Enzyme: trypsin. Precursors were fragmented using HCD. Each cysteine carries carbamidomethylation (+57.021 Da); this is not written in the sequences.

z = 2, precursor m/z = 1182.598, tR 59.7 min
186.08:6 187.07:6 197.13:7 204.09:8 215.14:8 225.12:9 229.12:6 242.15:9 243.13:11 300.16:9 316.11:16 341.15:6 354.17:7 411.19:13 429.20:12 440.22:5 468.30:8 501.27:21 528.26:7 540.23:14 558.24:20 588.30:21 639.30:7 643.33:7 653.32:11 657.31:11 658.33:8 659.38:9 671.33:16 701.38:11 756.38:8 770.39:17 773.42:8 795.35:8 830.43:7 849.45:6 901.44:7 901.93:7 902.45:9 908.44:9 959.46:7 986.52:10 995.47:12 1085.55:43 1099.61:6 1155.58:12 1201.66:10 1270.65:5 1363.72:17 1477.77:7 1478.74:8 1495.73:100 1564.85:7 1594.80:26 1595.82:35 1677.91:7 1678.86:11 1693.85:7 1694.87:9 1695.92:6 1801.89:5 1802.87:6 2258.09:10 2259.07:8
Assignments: 501.27 (y4), 588.30 (y5 +S), 701.38 (y6 +I), 830.43 (y7 +E), 1155.58 (y10 +PVE), 1495.73 (y13 +PEN), 1594.80 (y14 +V), 1693.85 (y15 +V), 243.13 (b2 +EI), 429.20 (b4 +EG), 558.24 (b5 +E), 671.33 (b6 +L), 770.39 (b7 +V), 225.12 (b2-H2O), 354.17 (b3-H2O), 411.19 (b4-H2O), 540.23 (b5-H2O), 653.32 (b6-H2O), 215.14 (a2), 643.33 (a6), 187.07 (int EG), 197.13 (int VP), 229.12 (int VE), 300.16 (int IEG), 316.11 (int EGE), 341.15 (int PEN), 440.22 (int VPEN), 1694.87 (y15 isotope)
Candidate sequences:
1. EIEGELVVPENPVEEISPEQK | 99%
Modifications: none; Formula: C103H166N24O39; Theoretical neutral mass: 2363.1744 Da; Intensity explained: 54%; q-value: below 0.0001